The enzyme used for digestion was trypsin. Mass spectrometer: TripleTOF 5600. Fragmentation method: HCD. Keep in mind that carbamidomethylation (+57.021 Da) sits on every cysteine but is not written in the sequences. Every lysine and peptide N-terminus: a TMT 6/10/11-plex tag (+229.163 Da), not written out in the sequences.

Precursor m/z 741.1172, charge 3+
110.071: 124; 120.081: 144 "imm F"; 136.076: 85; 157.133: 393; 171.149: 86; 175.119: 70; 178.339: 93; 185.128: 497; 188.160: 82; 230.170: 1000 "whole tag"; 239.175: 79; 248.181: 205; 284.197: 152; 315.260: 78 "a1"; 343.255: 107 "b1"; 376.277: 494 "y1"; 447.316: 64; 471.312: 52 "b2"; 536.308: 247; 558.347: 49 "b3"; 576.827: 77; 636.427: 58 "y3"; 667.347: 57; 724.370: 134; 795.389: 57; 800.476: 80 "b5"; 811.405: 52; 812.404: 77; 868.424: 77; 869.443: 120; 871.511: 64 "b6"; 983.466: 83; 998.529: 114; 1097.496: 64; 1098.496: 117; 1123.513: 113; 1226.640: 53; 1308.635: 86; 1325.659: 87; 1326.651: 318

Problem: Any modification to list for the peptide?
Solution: None.

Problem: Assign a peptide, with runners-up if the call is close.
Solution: LQSLEAIEKDFLK
Match probability: 99%

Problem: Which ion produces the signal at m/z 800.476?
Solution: You are looking at b5 at m/z 800.476, which corresponds to the first 5 residues (LQSLE), charge 1+.

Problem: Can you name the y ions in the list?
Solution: y1 and y3.